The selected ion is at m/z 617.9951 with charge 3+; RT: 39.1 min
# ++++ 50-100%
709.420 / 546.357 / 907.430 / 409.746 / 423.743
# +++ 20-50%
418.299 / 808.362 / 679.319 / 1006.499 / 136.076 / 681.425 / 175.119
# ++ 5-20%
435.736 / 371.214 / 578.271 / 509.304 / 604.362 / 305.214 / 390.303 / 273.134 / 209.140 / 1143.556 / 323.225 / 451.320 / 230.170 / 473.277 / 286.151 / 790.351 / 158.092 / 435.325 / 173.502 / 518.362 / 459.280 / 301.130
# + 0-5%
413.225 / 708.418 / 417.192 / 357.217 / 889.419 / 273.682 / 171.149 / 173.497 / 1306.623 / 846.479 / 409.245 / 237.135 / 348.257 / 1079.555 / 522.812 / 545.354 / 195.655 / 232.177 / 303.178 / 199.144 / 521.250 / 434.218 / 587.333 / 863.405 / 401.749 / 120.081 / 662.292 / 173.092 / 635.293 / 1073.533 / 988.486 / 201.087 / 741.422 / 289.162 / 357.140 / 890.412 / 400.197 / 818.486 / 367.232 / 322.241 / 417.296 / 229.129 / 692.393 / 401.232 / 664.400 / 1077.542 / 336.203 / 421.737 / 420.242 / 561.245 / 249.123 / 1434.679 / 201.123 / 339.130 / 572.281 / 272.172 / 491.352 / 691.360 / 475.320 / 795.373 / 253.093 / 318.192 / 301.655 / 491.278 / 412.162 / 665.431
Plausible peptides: {"[+304.2071]-IQYHVVETGSMGAR": "confident, 99%"}
Molecular formula: C74[13C]7H131N21[15N]2O24S; Theoretical neutral mass: 1850.9634 Da; Precursor mass error: +0.1 ppm; Explained intensity: 71%; Cleavages seen: 12 of 13; From protein: Transmembrane 9 superfamily member 2 (Tm9sf2, Q66HG5); Measured neutral mass: 1850.963 Da; Residues whose order the peaks leave open: G12-A13
Peak labels: Imm-Y 136.076; y1-NH3 158.092; internal VV-CO 171.149; y1 175.119; internal VV 199.144; internal HV-CO 209.140; y2-NH3 229.129; internal HV 237.135; internal YH-CO 273.134; y3-NH3 286.151; internal YH 301.130; y3 303.178; cleaved tag 305.214; internal HVV 336.203; a1 390.303; internal YHV 400.197; y4-NH3 417.192; b1 418.299; b4++ 423.743; y4 434.218; b5++ 473.277; a2 518.362; y5 521.250; b6++ 522.812; b2 546.357; y6-NH3 561.245; y11++ 572.281; y6 578.271; b7++ 587.333; y7-NH3 662.292; y7 679.319; a3 681.425; b3-NH3 692.393; b3 709.420; y8-H2O 790.351; y8 808.362; a4 818.486; b4 846.479; y9-H2O 889.419; y9-NH3 890.412; y9 907.430; y10-H2O 988.486; y10 1006.499; y11 1143.556; y12 1306.623; y13 1434.679

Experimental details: Taxon: Rattus norvegicus. Recorded for this sample: material: whole brain. The proteins underwent trypsin digestion. Instrument used: Orbitrap Fusion. Fragmentation used: HCD.